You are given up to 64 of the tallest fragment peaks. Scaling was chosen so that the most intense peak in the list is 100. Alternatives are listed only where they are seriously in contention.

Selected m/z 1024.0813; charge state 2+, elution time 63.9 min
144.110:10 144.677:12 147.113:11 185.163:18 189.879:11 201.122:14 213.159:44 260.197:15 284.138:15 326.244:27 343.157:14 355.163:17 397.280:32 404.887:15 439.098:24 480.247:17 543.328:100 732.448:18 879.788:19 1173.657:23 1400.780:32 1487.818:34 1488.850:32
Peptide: VILAYSGGLDTTTIVPWLK
Match probability: 0.99
Competing matches: none
Elemental formula: C97H155N21O27; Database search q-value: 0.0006; Taxon: Pseudoramibacter alactolyticus; Precursor neutral mass: 2046.148 Da
Peak identities: 147.113 y1 | 260.197 y2 | 543.328 y4 | 1173.657 y10 | 1400.780 y13 | 1487.818 y14 | 213.159 b2 | 326.244 b3 | 397.280 b4 | 185.163 a2 | 284.138 int(PW)

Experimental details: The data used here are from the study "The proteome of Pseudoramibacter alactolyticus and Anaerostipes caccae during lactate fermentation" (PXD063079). The study's record names Anaerostipes caccae and Pseudoramibacter alactolyticus. Sample conditions: material: cells; time: mid-exponential phase. The protein sample was treated with trypsin for digestion. MS instrument: Q Exactive | fragmentation: HCD.